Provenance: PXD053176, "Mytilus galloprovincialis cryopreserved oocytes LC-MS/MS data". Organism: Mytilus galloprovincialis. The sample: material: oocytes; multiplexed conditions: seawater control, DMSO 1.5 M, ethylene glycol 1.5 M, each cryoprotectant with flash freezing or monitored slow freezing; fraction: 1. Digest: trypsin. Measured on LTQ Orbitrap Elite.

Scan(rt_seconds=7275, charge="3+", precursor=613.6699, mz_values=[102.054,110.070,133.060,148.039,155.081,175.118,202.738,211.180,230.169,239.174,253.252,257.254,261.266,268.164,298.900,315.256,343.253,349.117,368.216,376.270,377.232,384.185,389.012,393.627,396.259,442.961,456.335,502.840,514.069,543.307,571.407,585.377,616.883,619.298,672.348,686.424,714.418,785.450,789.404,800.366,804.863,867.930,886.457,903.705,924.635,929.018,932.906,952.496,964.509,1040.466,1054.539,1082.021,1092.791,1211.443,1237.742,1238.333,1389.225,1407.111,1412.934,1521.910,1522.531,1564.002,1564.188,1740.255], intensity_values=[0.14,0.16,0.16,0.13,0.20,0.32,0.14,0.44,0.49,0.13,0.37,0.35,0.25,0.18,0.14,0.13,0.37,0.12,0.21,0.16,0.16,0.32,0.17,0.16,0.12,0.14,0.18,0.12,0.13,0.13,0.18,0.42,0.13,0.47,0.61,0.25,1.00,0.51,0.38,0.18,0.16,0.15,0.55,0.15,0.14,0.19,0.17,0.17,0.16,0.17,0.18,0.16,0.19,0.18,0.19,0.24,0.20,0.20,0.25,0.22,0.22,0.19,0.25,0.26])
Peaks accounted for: y1 +R at 175.118, y5 at 619.298, y7 +GL at 789.404, y8 +P at 886.457, y10 +PA at 1054.539, b1 +(+229.16)-I at 343.253, b2 +I at 456.335, b3 +E at 585.377, b4 +E at 714.418, b5 +A at 785.450, a1 at 315.256, a4 at 686.424, int. PGL at 268.164, imm(E) at 102.054, intact tag at 230.169
Match: (+229.16)-IIEEAPAPGLSEEVR, very strong
PTMs: a TMT 6/10/11-plex tag on the N-terminus
Elemental formula: C78[13C]4H136N19[15N]O27
Calculated mass: 1837.9988 Da
Precursor error: -6.0 ppm
Matched intensity: 36%
Bonds covered: 9 of 14
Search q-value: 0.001
Protein's organism: Mytilus galloprovincialis
Observed mass: 1837.988 Da